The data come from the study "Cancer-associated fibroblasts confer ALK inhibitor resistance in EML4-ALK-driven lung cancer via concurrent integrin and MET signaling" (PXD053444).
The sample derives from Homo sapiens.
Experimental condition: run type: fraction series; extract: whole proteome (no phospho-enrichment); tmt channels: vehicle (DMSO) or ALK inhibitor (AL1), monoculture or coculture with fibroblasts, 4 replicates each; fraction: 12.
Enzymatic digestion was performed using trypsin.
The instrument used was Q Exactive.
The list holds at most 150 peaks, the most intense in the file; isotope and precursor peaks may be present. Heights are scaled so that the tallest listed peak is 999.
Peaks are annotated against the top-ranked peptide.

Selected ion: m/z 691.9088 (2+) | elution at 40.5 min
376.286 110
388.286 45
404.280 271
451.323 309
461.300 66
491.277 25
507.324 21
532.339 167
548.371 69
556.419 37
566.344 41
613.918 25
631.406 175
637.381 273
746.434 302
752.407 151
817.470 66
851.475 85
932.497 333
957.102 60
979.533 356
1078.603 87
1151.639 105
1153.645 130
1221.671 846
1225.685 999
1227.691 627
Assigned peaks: 451.323 (y1) | 566.344 (y2) | 637.381 (y3) | 752.407 (y4) | 851.475 (y5) | 979.533 (y7) | 404.280 (b1) | 461.300 (b2) | 532.339 (b3) | 631.406 (b4) | 746.434 (b5) | 817.470 (b6) | 932.497 (b7) | 376.286 (a1)
Plausible peptides:
1. (tmtpro)-VGAVDADK(tmtpro)	99%
Mods: a TMTpro tag on the N-terminus and a TMTpro tag on K8
Chemical formula: C48[13C]14H105N11[15N]4O19
Calculated mass: 1381.8062 Da
Mass error: -2.3 ppm
Share of listed intensity explained: 47%
Backbone bonds with an ion: 7 of 7
Organism: Homo sapiens